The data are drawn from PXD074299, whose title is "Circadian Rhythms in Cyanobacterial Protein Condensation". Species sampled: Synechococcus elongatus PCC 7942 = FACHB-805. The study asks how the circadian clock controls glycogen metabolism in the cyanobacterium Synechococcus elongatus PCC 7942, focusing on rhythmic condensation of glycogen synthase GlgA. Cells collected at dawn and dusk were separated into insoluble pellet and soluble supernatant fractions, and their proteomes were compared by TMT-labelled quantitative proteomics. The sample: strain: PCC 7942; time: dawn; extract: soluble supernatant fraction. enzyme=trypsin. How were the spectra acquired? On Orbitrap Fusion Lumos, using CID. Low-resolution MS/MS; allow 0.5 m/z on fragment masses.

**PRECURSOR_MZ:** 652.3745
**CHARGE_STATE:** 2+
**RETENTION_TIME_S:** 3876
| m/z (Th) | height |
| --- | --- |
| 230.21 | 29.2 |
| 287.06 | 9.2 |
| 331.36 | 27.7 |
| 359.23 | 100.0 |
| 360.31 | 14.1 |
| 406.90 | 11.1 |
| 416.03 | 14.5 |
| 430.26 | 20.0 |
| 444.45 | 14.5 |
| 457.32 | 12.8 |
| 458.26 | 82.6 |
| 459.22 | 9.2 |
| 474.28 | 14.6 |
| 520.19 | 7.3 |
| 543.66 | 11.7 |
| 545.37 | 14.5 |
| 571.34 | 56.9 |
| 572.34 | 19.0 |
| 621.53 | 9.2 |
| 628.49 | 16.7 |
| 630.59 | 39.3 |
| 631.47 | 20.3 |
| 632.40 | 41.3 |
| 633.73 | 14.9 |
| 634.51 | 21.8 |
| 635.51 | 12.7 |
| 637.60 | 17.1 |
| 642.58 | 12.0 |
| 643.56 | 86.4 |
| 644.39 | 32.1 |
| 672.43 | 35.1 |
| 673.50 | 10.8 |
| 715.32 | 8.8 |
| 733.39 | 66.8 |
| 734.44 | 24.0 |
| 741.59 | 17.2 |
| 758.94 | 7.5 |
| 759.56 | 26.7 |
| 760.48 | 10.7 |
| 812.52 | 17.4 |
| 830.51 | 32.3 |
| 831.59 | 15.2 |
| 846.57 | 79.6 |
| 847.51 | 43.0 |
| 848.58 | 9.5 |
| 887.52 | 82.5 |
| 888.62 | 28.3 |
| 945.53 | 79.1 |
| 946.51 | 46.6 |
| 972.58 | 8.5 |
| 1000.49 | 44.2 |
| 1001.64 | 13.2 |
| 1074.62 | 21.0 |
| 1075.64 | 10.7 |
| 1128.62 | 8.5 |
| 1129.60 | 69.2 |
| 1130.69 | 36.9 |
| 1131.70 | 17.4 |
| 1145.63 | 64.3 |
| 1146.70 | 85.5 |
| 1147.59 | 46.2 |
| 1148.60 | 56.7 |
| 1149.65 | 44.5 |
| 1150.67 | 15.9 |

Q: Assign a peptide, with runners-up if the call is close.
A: (tmt)-EVLTSAGLER
Match confidence: 99%

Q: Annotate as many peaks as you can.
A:
- a1, 331.36
- b1, 359.23
- b1 iso1, 360.31
- a2, 430.26
- y4-NH3, 457.32
- b2, 458.26
- b2 iso1, 459.22
- y4, 474.28
- y5, 545.37
- b3, 571.34
- b3 iso1, 572.34
- y6, 632.40
- prec-H2O(2+), 643.56
- b4, 672.43
- b4 iso1, 673.50
- y7, 733.39
- y7 iso1, 734.44
- b5, 759.56
- b5 iso1, 760.48
- b6-H2O, 812.52
- b6, 830.51
- b6 iso1, 831.59
- y8, 846.57
- y8 iso1, 847.51
- b7, 887.52
- b7 iso1, 888.62
- y9, 945.53
- y9 iso1, 946.51
- a8, 972.58
- b8, 1000.49
- b8 iso1, 1001.64
- b9, 1129.60
- b9 iso1, 1130.69

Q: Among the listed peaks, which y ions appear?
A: y4, y5, y6, y7, y8 and y9.

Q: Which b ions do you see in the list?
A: b1, b2, b3, b4, b5, b6, b7, b8 and b9.

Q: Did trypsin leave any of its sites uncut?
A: None were missed.

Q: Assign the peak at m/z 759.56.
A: mz=759.56; ion=b5; description=the first 5 residues (EVLTS), charge 1+